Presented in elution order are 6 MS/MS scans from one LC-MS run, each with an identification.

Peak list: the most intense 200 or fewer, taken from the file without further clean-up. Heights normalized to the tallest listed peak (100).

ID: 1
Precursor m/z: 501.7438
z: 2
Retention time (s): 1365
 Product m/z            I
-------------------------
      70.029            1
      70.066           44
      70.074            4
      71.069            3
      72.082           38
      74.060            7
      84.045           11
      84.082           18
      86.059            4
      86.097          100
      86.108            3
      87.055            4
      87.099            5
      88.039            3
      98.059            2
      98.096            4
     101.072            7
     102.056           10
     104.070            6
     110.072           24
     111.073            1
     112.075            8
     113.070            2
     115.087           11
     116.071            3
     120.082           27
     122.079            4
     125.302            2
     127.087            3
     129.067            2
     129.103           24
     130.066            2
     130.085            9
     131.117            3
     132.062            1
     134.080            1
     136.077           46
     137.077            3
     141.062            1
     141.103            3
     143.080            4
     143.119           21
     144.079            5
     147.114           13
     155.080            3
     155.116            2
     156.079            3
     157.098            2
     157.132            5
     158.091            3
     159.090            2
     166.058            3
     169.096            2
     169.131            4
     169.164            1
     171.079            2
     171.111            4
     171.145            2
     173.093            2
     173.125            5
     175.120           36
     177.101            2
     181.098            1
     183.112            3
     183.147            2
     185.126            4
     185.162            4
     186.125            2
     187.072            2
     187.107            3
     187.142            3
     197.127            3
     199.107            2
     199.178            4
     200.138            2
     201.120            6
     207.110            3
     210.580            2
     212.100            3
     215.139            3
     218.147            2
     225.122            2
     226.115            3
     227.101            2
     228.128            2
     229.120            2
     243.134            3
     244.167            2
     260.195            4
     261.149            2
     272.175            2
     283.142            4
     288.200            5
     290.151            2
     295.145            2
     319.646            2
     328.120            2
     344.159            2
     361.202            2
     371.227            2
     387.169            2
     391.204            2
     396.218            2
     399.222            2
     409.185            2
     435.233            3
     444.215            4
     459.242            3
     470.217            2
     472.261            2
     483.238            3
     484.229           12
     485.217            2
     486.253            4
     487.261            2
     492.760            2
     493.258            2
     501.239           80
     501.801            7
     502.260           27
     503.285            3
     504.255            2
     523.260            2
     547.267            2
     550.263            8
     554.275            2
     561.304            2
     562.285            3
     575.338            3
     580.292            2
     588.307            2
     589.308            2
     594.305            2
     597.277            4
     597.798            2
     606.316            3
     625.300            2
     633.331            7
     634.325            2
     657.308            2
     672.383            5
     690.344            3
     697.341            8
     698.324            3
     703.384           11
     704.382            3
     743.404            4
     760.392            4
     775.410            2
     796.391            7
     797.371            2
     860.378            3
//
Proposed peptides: {"AAYFDM[Oxidation]IR": "high"}
Monoisotopic mass: 1001.4641 Da
Share of listed intensity explained: 29%
Residues whose order the peaks leave open: none
Marked peaks:
ion	m/z
imm(L/I)	86.097
imm(L/I)+i	87.099
imm(D)	88.039
a(2)	115.087
imm(F)	120.082
imm(Y)	136.077
b(2)	143.080
y(1)-NH3	158.091
y(1)	175.120
y(2)	288.200
y(3)	435.233
y(4)	550.263
y(5)-CH4SO	633.331
y(5)	697.341
y(6)-CH4SO	796.391
y(6)	860.378

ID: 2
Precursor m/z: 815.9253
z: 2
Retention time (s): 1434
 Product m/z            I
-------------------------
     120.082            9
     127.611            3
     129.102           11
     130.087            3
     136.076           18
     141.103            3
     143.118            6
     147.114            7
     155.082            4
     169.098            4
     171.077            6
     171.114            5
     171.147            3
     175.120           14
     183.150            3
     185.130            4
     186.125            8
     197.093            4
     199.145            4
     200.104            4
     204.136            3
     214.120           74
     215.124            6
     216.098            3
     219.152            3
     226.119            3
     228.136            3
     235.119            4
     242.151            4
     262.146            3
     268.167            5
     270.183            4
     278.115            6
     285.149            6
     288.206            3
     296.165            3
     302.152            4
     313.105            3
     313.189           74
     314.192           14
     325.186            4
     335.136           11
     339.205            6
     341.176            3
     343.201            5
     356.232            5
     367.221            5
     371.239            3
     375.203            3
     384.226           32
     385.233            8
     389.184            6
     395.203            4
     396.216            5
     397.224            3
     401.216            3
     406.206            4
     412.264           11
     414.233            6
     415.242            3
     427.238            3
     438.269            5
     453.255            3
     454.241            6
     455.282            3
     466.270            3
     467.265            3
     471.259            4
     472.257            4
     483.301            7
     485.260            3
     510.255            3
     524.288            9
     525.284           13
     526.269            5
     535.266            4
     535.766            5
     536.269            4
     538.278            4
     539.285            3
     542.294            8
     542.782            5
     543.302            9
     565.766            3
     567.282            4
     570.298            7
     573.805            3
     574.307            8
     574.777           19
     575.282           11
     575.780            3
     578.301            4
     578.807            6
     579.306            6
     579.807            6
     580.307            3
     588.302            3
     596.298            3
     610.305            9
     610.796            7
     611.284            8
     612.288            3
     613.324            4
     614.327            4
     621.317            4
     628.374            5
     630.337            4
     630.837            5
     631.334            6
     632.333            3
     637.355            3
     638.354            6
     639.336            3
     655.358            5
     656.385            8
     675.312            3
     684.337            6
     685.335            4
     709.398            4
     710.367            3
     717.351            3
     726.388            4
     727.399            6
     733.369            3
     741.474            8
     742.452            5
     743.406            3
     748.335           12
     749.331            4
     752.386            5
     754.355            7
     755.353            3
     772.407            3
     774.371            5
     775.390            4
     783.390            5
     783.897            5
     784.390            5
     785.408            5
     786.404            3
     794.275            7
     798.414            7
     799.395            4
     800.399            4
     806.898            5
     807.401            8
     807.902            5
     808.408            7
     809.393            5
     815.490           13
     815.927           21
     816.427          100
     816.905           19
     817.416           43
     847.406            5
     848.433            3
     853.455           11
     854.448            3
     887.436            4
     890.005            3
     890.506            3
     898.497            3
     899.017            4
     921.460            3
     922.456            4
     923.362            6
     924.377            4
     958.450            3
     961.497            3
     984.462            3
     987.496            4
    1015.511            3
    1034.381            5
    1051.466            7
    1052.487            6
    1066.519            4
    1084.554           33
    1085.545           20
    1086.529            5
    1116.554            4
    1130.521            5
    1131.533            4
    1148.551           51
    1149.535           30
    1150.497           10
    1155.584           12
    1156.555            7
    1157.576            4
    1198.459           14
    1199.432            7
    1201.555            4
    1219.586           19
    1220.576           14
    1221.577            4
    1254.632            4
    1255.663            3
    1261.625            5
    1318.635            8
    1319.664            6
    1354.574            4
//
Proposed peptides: {"VNVVAPGFVHTDM[Oxidation]TK": "high"}
Monoisotopic mass: 1629.8185 Da
Share of listed intensity explained: 35%
Residues whose order the peaks leave open: V1-N2, P6-F8, H10-D12, M13-T14
Marked peaks:
ion	m/z
imm(F)	120.082
y(1)-H2O	129.102
y(1)-NH3	130.087
y(1)	147.114
a(2)	186.125
b(2)-NH3	197.093
b(2)	214.120
b(2)+i	215.124
int(APG)	226.119
int(VAP)	268.167
int(VVA)	270.183
b(3)-NH3	296.165
int(PGF)	302.152
b(3)	313.189
b(3)+i	314.192
int(NVVA)	384.226
int(NVVA)+i	385.233
y(3)	395.203
b(4)	412.264
b(5)-NH3	466.270
b(5)	483.301
int(PGFVH)	538.278
int(PGFVH)+i	539.285
y(10)-CH4SO^2	542.782
y(10)-H2O^2	565.766
y(10)^2	574.777
y(10)^2+i	575.282
y(10)^2+2i	575.780
y(6)-CH4SO	684.337
y(6)-CH4SO+i	685.335
y(6)	748.335
parent-NH3^2	807.401
parent-NH3^2+i	807.902
parent-NH3^2+2i	808.408
parent^2	815.927
y(7)	847.406
y(9)-CH4SO	987.496
y(10)-CH4SO	1084.554
y(10)	1148.551
y(11)-CH4SO	1155.584
y(11)	1219.586

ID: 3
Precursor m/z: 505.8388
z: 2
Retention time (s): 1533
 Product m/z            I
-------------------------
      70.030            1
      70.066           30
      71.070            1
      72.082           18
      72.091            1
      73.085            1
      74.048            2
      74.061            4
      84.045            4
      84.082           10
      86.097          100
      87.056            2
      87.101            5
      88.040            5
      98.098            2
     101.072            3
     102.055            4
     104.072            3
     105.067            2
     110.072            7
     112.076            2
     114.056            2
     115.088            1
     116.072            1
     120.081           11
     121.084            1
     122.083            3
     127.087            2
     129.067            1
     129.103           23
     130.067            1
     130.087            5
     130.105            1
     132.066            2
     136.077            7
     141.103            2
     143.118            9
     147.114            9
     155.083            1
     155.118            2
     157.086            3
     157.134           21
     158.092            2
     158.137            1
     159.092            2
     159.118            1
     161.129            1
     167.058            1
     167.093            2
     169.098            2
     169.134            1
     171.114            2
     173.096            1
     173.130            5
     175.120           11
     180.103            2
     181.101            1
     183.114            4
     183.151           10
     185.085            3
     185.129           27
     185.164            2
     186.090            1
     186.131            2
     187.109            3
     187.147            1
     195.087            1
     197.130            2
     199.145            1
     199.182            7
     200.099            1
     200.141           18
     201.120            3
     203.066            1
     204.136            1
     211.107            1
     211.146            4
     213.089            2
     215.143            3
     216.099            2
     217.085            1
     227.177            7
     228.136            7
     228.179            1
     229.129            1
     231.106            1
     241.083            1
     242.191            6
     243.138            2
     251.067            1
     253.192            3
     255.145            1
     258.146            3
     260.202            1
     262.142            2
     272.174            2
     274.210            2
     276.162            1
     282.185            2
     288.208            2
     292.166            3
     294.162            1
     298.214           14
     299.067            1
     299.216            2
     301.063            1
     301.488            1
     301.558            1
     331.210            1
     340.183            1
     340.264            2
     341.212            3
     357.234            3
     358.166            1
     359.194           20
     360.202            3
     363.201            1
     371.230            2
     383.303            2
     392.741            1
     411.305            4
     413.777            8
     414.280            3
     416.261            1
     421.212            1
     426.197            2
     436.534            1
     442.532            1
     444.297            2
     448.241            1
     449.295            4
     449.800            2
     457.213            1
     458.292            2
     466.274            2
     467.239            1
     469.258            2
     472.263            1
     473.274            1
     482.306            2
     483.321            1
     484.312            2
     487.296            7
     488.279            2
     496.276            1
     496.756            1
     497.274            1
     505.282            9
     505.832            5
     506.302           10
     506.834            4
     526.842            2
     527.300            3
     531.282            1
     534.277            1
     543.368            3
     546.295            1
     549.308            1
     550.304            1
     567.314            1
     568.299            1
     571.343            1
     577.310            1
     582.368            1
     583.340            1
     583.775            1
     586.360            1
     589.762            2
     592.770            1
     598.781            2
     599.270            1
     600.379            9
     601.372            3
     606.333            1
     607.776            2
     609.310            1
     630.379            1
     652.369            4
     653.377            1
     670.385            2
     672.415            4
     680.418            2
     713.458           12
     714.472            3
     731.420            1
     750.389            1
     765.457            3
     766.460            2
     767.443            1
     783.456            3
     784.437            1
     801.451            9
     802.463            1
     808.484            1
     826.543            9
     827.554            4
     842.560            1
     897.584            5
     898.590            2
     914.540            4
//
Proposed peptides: {"IALLLKPDK": "high"}
Monoisotopic mass: 1009.6536 Da
Share of listed intensity explained: 47%
Residues whose order the peaks leave open: none
Marked peaks:
ion	m/z
imm(P)	70.066
imm(P)+i	71.070
imm(K-NH3)	84.082
imm(L/I)	86.097
imm(L/I)+i	87.101
imm(D)	88.040
y(1)-H2O	129.103
y(1)-NH3	130.087
y(1)-H2O+i	130.105
y(1)	147.114
a(2)	157.134
a(2)+i	158.137
b(2)	185.129
b(2)+i	186.131
int(LL-CO)	199.182
int(PD)	213.089
int(LL)	227.177
int(LL)+i	228.179
y(2)	262.142
b(3)	298.214
b(3)+i	299.216
int(LLL)	340.264
y(6)^2	357.234
y(3)	359.194
y(7)^2	413.777
y(7)^2+i	414.280
y(8)^2	449.295
y(8)^2+i	449.800
y(4)	487.296
y(5)-H2O	582.368
y(5)	600.379
y(6)	713.458
y(7)	826.543
y(8)	897.584
y(8)+i	898.590

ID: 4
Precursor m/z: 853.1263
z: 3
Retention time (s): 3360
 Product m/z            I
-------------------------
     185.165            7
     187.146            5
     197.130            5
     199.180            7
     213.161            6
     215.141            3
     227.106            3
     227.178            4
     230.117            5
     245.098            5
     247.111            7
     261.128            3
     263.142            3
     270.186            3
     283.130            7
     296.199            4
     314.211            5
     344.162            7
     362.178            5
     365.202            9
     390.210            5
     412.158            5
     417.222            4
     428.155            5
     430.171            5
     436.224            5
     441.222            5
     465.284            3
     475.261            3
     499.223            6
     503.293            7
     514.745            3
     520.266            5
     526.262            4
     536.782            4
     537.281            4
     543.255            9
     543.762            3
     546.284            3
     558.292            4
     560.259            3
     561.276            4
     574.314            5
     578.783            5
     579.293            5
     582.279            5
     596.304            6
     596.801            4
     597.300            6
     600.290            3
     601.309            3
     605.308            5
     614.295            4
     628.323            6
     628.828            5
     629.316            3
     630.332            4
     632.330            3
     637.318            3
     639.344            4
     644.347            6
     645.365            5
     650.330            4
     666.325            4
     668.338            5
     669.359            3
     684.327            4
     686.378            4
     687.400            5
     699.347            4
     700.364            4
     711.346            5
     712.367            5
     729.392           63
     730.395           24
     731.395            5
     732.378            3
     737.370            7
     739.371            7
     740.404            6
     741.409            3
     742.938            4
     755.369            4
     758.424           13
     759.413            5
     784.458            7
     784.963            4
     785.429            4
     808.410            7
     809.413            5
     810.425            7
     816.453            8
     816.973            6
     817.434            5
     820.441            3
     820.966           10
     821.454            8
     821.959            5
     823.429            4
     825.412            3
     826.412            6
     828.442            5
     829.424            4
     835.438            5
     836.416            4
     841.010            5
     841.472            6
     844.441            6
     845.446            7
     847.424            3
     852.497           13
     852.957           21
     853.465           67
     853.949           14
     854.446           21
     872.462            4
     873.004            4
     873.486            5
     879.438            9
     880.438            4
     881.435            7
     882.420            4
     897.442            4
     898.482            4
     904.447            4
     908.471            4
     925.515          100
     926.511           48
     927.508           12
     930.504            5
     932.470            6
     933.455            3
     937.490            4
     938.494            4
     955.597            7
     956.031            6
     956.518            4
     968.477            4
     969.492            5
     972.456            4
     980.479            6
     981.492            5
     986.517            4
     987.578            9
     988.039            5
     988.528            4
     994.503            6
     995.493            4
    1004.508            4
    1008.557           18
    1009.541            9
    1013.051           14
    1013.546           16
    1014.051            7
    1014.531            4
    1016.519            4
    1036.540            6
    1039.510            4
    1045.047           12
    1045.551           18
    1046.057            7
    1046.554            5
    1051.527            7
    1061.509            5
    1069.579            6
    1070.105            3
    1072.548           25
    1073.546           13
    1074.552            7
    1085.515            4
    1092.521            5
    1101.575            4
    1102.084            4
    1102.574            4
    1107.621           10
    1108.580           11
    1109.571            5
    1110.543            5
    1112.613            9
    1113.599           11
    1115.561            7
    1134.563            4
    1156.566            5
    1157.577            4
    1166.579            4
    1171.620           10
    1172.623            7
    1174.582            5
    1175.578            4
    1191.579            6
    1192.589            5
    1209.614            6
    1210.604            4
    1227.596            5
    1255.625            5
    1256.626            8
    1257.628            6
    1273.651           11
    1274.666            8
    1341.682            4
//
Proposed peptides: {"LVTIM[Oxidation]LANNETGIVM[Oxidation]PVPEISQR": "high"}
Monoisotopic mass: 2556.3291 Da
Share of listed intensity explained: 32%
Residues whose order the peaks leave open: L1-V2, I4-L6, A7-E10, T11-G12, P16-V17, S21-R23
Marked peaks:
ion	m/z
a(2)	185.165
b(2)	213.161
b(3)-H2O	296.199
b(3)	314.211
int(VM[Oxidation]P)	344.162
int(TIM[Oxidation])	362.178
y(6)^2	365.202
y(3)	390.210
int(GIVM[Oxidation])	417.222
int(TIM[Oxidation]L)	475.261
y(4)	503.293
y(9)^2	536.782
y(9)^2+i	537.281
y(5)	632.330
b(6)	687.400
y(6)-NH3	712.367
y(6)	729.392
y(6)+i	730.395
y(6)+2i	731.395
y(8)-NH3	908.471
y(8)	925.515
y(8)+i	926.511
y(8)+2i	927.508
b(9)-NH3	969.492
y(9)-CH4SO	1008.557
y(9)	1072.548
y(9)+i	1073.546
y(9)+2i	1074.552
y(10)-CH4SO	1107.621
b(10)	1115.561
y(10)	1171.620
y(10)+i	1172.623
b(12)-H2O	1255.625
b(12)-NH3	1256.626
b(12)-NH3+i	1257.628
b(12)	1273.651

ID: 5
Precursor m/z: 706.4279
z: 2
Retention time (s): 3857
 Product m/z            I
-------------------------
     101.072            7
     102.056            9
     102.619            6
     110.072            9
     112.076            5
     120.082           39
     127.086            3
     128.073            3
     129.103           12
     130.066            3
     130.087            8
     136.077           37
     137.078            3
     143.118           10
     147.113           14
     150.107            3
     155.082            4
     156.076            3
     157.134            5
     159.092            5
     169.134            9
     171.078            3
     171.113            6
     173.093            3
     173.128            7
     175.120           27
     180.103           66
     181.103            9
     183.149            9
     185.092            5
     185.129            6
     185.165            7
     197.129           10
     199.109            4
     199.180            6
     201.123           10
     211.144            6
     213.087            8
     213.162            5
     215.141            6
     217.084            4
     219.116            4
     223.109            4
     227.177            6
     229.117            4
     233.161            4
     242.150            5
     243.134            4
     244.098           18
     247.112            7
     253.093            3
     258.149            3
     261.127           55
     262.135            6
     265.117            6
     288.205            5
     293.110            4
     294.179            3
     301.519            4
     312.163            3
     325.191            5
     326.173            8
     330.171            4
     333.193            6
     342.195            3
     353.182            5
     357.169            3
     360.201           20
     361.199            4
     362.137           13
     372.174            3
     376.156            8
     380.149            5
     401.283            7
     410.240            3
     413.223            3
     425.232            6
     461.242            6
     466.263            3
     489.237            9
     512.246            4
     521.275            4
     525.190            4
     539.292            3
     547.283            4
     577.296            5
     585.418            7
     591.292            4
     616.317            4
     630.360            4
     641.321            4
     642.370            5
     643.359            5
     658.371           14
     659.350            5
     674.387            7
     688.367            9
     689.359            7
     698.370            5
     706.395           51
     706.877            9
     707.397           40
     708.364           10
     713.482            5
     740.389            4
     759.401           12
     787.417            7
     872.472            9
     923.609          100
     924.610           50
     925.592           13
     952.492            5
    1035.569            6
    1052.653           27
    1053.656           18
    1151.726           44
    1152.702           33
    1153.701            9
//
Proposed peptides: {"LM[Oxidation]VEPLQAILIR": "high"}
Monoisotopic mass: 1410.8269 Da
Share of listed intensity explained: 34%
Residues whose order the peaks leave open: L1-M2, P5-L6, A8-I9
Marked peaks:
ion	m/z
imm(Q)	101.072
imm(E)	102.056
y(1)	175.120
b(2)-CH4SO	197.129
b(2)	261.127
y(2)	288.205
int(VEP)	326.173
b(3)	360.201
int(M[Oxidation]VE)	376.156
y(3)	401.283
int(PLQA)	410.240
b(4)	489.237
y(5)	585.418
y(6)	713.482
y(8)	923.609
y(8)+i	924.610
y(9)	1052.653
y(9)+i	1053.656
y(10)	1151.726

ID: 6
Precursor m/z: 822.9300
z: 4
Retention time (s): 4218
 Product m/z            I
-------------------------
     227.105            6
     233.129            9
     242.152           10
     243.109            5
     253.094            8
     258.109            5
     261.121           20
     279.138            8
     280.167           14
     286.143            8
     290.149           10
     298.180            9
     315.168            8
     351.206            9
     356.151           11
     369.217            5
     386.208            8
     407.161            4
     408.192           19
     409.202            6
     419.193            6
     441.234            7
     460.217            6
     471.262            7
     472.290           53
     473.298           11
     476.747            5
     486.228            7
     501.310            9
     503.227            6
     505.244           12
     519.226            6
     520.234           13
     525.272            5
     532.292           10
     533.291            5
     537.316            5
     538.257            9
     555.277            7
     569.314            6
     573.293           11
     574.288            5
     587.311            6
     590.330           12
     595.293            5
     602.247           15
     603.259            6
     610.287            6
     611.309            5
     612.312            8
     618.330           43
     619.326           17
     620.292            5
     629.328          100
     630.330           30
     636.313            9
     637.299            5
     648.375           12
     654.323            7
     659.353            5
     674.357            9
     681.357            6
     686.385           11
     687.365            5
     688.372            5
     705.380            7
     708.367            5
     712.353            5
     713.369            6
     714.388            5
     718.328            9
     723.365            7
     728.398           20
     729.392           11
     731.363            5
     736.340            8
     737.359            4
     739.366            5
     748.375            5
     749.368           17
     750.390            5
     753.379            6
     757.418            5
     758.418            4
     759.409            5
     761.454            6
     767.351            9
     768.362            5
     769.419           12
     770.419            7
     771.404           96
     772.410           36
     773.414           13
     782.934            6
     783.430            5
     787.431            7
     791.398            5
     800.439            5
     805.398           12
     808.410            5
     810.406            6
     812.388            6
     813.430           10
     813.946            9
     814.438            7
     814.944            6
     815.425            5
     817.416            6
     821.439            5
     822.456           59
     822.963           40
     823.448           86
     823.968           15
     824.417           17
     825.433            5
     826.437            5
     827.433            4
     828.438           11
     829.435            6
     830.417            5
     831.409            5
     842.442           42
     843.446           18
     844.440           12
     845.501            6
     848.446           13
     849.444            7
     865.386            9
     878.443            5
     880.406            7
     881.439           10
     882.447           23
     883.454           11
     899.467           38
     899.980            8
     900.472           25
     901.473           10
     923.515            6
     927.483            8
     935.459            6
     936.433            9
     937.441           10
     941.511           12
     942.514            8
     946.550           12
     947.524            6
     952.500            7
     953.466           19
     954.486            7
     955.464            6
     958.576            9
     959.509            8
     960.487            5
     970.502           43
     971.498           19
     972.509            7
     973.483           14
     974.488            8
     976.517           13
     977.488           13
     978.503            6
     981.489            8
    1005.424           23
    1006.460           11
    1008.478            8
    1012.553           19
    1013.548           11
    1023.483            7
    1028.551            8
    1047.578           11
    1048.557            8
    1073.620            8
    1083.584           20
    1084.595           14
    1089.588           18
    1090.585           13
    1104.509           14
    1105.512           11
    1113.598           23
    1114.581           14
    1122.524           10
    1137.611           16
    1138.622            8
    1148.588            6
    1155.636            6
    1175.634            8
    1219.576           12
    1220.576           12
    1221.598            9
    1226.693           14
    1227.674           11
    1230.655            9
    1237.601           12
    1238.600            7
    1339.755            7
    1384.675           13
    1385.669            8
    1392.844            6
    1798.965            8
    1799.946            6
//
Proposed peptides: {"LDQESYEASVPISAPAGSFLLTIQPSDPISR": "fairly high"}
Monoisotopic mass: 3287.6562 Da
Share of listed intensity explained: 28%
Residues whose order the peaks leave open: L1-E4, S5-V10, I12-A14, P15-G17, S18-F19, P28-R31
Marked peaks:
ion	m/z
int(PIS-H2O)	280.167
int(PIS)	298.180
int(PISA)	369.217
y(7)^2	386.208
y(8)-H2O^2	441.234
y(4)	472.290
y(4)+i	473.298
b(4)	486.228
y(5)-H2O	569.314
y(5)	587.311
y(6)	674.357
y(7)	771.404
y(7)+i	772.410
y(7)+2i	773.414
y(14)^2	787.431
y(16)-H2O^2	842.442
y(8)-H2O	881.439
y(8)-NH3	882.447
y(8)-NH3+i	883.454
y(8)	899.467
y(17)^2	899.980
y(8)+i	900.472
y(8)+2i	901.473
y(19)-NH3^2	970.502
b(9)-H2O	1005.424
y(9)	1012.553
y(9)+i	1013.548
b(10)-H2O	1104.509
b(10)-H2O+i	1105.512
y(10)	1113.598
b(10)	1122.524
b(11)	1219.576
b(11)+i	1220.576
y(11)	1226.693
y(12)	1339.755
y(17)	1798.965

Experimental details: This one is from Homo sapiens. The peptides result from digestion with trypsin. Recorded with HCD fragmentation (instrument: Q Exactive HF).